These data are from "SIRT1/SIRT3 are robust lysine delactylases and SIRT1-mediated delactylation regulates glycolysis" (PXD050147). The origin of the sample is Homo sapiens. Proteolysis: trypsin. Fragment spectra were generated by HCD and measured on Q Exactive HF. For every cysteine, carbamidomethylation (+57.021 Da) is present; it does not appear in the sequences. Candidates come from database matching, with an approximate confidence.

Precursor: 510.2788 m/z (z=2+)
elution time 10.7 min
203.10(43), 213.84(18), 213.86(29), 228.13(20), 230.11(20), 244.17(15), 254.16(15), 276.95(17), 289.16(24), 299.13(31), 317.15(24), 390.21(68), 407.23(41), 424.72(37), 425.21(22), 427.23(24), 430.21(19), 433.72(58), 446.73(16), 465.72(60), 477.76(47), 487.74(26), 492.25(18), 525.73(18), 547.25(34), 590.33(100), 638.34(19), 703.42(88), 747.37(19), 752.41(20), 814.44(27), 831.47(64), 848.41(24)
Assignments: 289.16 y2 +NR | 390.21 y3 +T | 590.33 y4 +K[Lactyl] | 703.42 y5 +L | 831.47 y6 +Q | 317.15 b3 +STQ | 814.44 y6-NH3 | 407.23 y6-H2O^2 | 299.13 b3-H2O | 230.11 internal-TQ
Best candidate: STQLK[Lactyl]TNR
Estimated confidence: likely, 75%
Runners-up: other (long shot, 25%)
Measured neutral mass: 1018.543 Da